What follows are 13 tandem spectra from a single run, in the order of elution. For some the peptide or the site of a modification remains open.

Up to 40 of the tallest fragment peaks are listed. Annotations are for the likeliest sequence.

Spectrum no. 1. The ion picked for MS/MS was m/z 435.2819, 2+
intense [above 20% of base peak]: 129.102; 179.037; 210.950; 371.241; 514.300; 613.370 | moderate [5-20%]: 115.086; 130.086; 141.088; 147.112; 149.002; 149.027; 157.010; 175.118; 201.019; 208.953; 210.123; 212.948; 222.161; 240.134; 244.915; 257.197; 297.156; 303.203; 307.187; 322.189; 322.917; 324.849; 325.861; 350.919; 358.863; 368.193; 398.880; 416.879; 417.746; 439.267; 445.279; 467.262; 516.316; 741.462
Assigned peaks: 129.10 = y1-H2O, 130.09 = y1-NH3, 147.11 = y1, 240.13 = internal PAA, 257.20 = b2, 303.20 = y2, 307.19 = y6(2+), 371.24 = y7(2+), 445.28 = y4, 467.26 = internal PAAAK(+27.99), 516.32 = y5, 613.37 = y6, 741.46 = y7
Proposed peptide: KKPAAAK(+27.99)K
Estimated confidence: 90%
Formula: C39H72N12O10
Monoisotopic mass: 868.5494 Da
Precursor error: -0.2 ppm
Measured neutral mass: 868.549 Da
Order not fixed by the main ion series: none

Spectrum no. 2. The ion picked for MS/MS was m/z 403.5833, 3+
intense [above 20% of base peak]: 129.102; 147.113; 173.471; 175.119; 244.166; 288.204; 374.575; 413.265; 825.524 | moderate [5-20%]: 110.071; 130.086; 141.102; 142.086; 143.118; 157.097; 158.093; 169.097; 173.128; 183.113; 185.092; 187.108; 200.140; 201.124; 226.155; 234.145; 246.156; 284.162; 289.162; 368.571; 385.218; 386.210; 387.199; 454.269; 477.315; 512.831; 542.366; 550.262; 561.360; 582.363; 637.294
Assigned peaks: 129.10 = y1-H2O, 130.09 = y1-NH3, 147.11 = y1, 157.10 = a2, 185.09 = b2, 226.16 = y2-H2O, 244.17 = y2, 374.58 = y10(3+), 413.27 = y7(2+), 454.27 = internal PK(+58.01)AV, 477.32 = y8(2+), 512.83 = y9(2+), 542.37 = y5, 561.36 = y10(2+), 582.36 = internal PK(+58.01)AVK, 825.52 = y7
Proposed peptide: SPAKPK(+58.01)AVKPK
Estimated confidence: 65%
Alternatives: SPAKPKAVK(+58.01)PK, probability 5%; another sequence or form, probability 30%
The peaks do not settle the modification site.
Measured neutral mass: 1207.728 Da

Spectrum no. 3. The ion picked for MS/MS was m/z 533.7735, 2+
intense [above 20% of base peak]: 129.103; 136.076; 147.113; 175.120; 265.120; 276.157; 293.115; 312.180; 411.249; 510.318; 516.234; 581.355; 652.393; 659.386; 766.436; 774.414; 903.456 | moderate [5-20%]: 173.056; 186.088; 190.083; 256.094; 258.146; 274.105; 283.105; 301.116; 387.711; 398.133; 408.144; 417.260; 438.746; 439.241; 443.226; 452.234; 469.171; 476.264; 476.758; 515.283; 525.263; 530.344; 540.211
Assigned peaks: 173.06 = b2, 175.12 = y1, 186.09 = internal GQ, 283.11 = b3-H2O, 301.12 = b3, 312.18 = y2, 398.13 = b4-NH3, 411.25 = y3, 439.24 = y8-NH3(2+), 469.17 = b5-NH3, 476.26 = y9(2+), 510.32 = y4, 525.26 = precursor-NH3(2+), 540.21 = b6-NH3, 581.36 = y5, 652.39 = y6, 766.44 = y7
Proposed peptide: N(+0.98)GQNAAVVHR
Estimated confidence: 99%
Formula: C43H71N17O15
Monoisotopic mass: 1065.5316 Da
Precursor error: +0.8 ppm
Measured neutral mass: 1065.532 Da
Order not fixed by the main ion series: none

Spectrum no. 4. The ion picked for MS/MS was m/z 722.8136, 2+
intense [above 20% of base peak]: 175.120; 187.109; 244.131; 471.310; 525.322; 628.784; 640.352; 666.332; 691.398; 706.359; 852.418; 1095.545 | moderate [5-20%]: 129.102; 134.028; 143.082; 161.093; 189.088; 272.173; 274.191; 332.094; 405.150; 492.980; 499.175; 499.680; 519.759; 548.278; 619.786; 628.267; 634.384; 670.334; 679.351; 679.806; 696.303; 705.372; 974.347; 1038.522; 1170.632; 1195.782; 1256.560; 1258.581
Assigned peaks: 161.09 = a2, 175.12 = y1, 189.09 = b2, 244.13 = internal GK(+58.01), 332.09 = b3-H2O, 405.15 = internal C(+58.01)GK(+58.01), 471.31 = y4, 519.76 = y8(2+), 548.28 = y9(2+), 628.78 = y10(2+), 634.38 = y5, 691.40 = y6, 852.42 = y7, 974.35 = b8, 1038.52 = y8, 1095.55 = y9, 1256.56 = y10
Proposed peptide: STC(+58.01)GK(+58.01)C(+58.01)GYPAKR
Estimated confidence: 75%
Alternatives: another sequence or form, probability 25%
Measured neutral mass: 1443.613 Da

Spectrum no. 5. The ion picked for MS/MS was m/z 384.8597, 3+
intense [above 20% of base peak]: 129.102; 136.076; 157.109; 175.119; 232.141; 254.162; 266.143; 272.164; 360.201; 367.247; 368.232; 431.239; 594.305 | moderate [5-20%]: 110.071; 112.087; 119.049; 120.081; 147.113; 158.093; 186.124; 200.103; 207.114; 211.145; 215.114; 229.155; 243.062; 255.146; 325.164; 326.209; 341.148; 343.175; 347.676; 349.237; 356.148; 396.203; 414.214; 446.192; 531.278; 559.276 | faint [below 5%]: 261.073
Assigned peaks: 112.09 = Imm-R-NH3, 136.08 = Imm-Y, 157.11 = y1-H2O, 158.09 = y1-NH3, 175.12 = y1, 200.10 = internal AQ, 215.11 = y2-NH3, 232.14 = y2, 341.15 = b3-H2O, 343.18 = y3-NH3, 360.20 = y3, 414.21 = y4-NH3, 431.24 = y4, 446.19 = b4, 531.28 = a5, 559.28 = b5, 594.31 = y5
Proposed peptide: GK(+58.01)DSLYAQGR
Estimated confidence: 65%
Alternatives: another sequence or form, probability 35%
Measured neutral mass: 1151.557 Da

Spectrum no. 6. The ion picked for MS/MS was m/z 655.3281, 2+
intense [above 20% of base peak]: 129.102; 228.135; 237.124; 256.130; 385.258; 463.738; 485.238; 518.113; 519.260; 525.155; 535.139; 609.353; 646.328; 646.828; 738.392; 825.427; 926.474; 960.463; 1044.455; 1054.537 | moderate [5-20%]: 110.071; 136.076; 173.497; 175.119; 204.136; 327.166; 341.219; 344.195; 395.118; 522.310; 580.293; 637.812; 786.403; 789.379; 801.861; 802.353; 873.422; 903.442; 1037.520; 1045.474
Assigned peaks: 110.07 = Imm-H, 175.12 = y1, 228.14 = a2, 256.13 = b2, 385.26 = y3, 463.74 = y8(2+), 485.24 = b4, 519.26 = y9-NH3(2+), 522.31 = y4, 609.35 = y5, 646.33 = precursor-H2O(2+), 646.83 = precursor-NH3(2+), 738.39 = y6, 825.43 = y7, 926.47 = y8, 1037.52 = y9-NH3, 1054.54 = y9
Proposed peptide: (+27.99)-NIQTSESHPLR
Estimated confidence: 85%
Alternatives: another sequence or form, probability 15%
Formula: C54H88N18O20
Monoisotopic mass: 1308.6422 Da
Precursor error: -0.4 ppm
Measured neutral mass: 1308.642 Da
Order not fixed by the main ion series: N1-I2, P9-L10

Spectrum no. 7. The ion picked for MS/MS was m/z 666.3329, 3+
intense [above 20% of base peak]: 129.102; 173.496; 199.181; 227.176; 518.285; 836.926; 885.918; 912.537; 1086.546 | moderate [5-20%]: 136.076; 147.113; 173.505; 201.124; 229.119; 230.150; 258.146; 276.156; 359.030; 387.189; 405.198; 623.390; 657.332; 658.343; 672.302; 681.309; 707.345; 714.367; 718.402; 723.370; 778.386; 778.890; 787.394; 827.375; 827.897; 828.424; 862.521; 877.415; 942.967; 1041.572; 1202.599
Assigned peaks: 129.10 = y1-H2O, 147.11 = y1, 199.18 = a2, 201.12 = internal TV, 227.18 = b2, 229.12 = internal VE, 230.15 = internal TK, 258.15 = y2-H2O, 276.16 = y2, 387.19 = y3-H2O, 405.20 = y3, 518.29 = y4, 658.34 = y12-H3PO4(2+), 707.35 = y12(2+), 718.40 = y6, 787.39 = y14-H3PO4(2+), 827.38 = y14-H2O(2+), 836.93 = y15-H3PO4(2+), 885.92 = y15(2+), 1086.55 = y10-H3PO4
Proposed peptide: IIVEETKS(+79.97)NGQTVIEEK
Estimated confidence: 90%
Alternatives: IIVEET(+79.97)KSNGQTVIEEK, probability 5%
The peaks do not settle the modification site.
Formula: C82H142N21O34P
Monoisotopic mass: 1995.9766 Da
Precursor error: +0.2 ppm
Measured neutral mass: 1995.977 Da
Order not fixed by the main ion series: V3-E5, T6-Q11, T12-V13

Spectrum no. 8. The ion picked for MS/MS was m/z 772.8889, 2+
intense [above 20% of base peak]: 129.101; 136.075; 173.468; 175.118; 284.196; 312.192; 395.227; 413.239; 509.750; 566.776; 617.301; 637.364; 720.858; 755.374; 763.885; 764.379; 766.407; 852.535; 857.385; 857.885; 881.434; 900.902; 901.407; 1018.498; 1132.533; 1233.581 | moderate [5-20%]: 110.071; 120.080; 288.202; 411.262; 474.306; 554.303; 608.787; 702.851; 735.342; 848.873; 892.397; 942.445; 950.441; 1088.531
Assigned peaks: 110.07 = Imm-H, 136.08 = Imm-Y, 175.12 = y1, 284.20 = a3, 312.19 = b3, 395.23 = b4-H2O, 413.24 = b4, 474.31 = y4, 509.75 = y8(2+), 566.78 = y9(2+), 608.79 = y10-NH3(2+), 617.30 = y10(2+), 637.36 = y5, 763.89 = precursor-H2O(2+), 764.38 = precursor-NH3(2+), 766.41 = y6, 881.43 = y7, 1018.50 = y8, 1132.53 = y9, 1233.58 = y10
Proposed peptide: (+27.99)-IGITNHDEYSLVR
Estimated confidence: 90%
Formula: C67H105N19O23
Monoisotopic mass: 1543.7631 Da
Precursor error: +0.1 ppm
Measured neutral mass: 1543.763 Da
Order not fixed by the main ion series: I1-I3, S10-V12

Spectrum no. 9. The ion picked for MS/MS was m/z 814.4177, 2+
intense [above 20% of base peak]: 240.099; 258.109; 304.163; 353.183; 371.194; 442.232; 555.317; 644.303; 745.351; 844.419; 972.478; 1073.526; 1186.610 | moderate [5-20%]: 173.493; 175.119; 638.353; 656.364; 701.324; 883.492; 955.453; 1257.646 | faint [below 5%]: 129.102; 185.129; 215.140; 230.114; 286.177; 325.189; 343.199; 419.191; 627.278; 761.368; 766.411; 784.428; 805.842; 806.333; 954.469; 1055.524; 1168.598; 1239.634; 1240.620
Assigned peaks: 175.12 = y1, 185.13 = internal LA, 215.14 = internal TL, 230.11 = a3, 240.10 = b3-H2O, 258.11 = b3, 286.18 = internal ATL, 304.16 = y2, 343.20 = a4, 353.18 = b4-H2O, 371.19 = b4, 419.19 = y3, 442.23 = b5, 555.32 = b6, 627.28 = y5-NH3, 638.35 = b7-H2O, 644.30 = y5, 656.36 = b7, 745.35 = y6, 766.41 = b8-H2O, 784.43 = b8, 844.42 = y7, 883.49 = b9, 954.47 = y8-H2O, 955.45 = y8-NH3, 972.48 = y8, 1055.52 = y9-H2O, 1073.53 = y9, 1168.60 = y10-H2O, 1186.61 = y10, 1239.63 = y11-H2O, 1240.62 = y11-NH3, 1257.65 = y11
Proposed peptide: (+27.99)-GATLALTQVTPQDER
Estimated confidence: 85%
Alternatives: another sequence or form, probability 15%
Formula: C68H114N20O26
Monoisotopic mass: 1626.8213 Da
Precursor error: -0.3 ppm
Measured neutral mass: 1626.821 Da
Order not fixed by the main ion series: G1-T3, P11-Q12

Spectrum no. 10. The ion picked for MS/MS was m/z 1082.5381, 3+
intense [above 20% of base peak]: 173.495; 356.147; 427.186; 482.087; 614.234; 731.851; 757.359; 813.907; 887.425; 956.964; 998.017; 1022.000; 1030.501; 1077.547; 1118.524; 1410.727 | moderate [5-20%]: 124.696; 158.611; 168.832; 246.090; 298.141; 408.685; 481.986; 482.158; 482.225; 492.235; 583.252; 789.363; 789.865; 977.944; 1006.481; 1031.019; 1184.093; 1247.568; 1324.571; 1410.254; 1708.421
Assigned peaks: 298.14 = b3, 356.15 = internal PEE, 427.19 = b4, 731.85 = y13(2+), 789.36 = y14(2+), 789.87 = y14(2+) M+1, 887.43 = y16(2+), 1077.55 = y20(2+), 1118.52 = y10, 1184.09 = y22(2+), 1247.57 = y11
Proposed peptide: APEEPNIQVNPLGIPVN(+0.98)SKEPEEVATC(+58.01)VGR
Estimated confidence: 90%
Formula: C139H225N37O50S
Monoisotopic mass: 3244.5922 Da
Precursor error: +0.1 ppm
Measured neutral mass: 3244.592 Da
Order not fixed by the main ion series: A1-E3, P5-Q8, V9-N10, P11-I14, P15-V16, S18-K19, P21-R30

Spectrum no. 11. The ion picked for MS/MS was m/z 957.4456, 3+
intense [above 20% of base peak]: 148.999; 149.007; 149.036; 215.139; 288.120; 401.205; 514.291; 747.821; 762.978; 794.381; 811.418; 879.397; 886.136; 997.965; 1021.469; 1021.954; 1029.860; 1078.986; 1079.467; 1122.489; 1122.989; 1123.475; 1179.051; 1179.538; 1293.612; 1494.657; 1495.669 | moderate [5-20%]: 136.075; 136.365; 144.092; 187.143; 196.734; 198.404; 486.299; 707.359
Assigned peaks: 136.08 = Imm-Y, 187.14 = a2, 215.14 = b2, 288.12 = internal TAD, 401.21 = b4, 486.30 = a5, 514.29 = b5, 747.82 = y12(2+), 811.42 = b8-H2O, 1021.47 = y17(2+), 1078.99 = y18(2+), 1122.49 = y19(2+), 1122.99 = y19(2+) M+1, 1179.05 = y20(2+), 1494.66 = y12, 1495.67 = y12 M+1
Proposed peptide: ITADLLSN(+0.98)GIDVYPQKEFDEDSEDR
Estimated confidence: 40%
Alternatives: another sequence or form, probability 60%
Measured neutral mass: 2869.315 Da

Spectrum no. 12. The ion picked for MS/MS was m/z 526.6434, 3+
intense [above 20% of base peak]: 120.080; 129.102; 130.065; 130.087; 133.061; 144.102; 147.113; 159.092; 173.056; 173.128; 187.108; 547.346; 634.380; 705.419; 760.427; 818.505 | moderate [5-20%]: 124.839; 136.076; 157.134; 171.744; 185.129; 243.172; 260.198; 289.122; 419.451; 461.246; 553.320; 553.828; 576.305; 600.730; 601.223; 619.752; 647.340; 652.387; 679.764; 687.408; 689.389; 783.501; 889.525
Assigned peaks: 120.08 = Imm-F, 129.10 = y1-H2O, 130.09 = y1-NH3, 147.11 = y1, 157.13 = internal LA-CO, 185.13 = internal LA, 243.17 = y2-NH3, 260.20 = y2, 547.35 = y5, 576.31 = b4, 634.38 = y6, 687.41 = y7-H2O, 689.39 = b5, 705.42 = y7, 760.43 = b6, 818.51 = y8
Proposed peptide: LK(+58.01)EFLALASSSLLK
Estimated confidence: 70%
Alternatives: another sequence or form, probability 30%
Measured neutral mass: 1576.908 Da

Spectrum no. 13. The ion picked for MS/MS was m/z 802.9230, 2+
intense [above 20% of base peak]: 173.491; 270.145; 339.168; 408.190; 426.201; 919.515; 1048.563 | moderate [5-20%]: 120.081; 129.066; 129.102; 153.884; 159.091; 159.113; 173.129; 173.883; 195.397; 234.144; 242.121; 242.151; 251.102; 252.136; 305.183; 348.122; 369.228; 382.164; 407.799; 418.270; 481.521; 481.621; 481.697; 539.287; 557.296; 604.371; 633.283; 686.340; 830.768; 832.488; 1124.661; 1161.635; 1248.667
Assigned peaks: 129.10 = y1-H2O, 234.14 = y2, 242.15 = a2, 252.14 = b2-H2O, 270.15 = b2, 305.18 = y3, 339.17 = b3-H2O, 418.27 = y4, 426.20 = b4-H2O, 539.29 = b5-H2O, 557.30 = b5, 604.37 = y6, 686.34 = b6, 832.49 = y8, 919.52 = y9, 1048.56 = y10, 1161.64 = y11, 1248.67 = y12
Proposed peptide: (+27.99)-LQSSLESEVSVLASK
Estimated confidence: 85%
Alternatives: another sequence or form, probability 15%
Formula: C68H117N17O27
Monoisotopic mass: 1603.8305 Da
Precursor error: +0.6 ppm
Measured neutral mass: 1603.831 Da
Order not fixed by the main ion series: L1-Q2, E8-V9, S10-V11, S14-K15

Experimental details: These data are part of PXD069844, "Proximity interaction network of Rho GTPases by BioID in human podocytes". Sample organism: Homo sapiens. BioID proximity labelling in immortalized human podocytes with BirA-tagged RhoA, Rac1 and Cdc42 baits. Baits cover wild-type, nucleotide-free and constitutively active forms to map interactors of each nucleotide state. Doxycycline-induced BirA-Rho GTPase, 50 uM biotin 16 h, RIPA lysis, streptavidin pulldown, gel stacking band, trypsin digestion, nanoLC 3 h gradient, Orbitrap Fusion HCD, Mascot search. Sample details: material: immortalized podocytes, streptavidin pulldown; treatment: BioID bait Rac1; genotype: nucleotide-free mutant. Cleavage enzyme: trypsin. The instrument in this experiment was Orbitrap Fusion.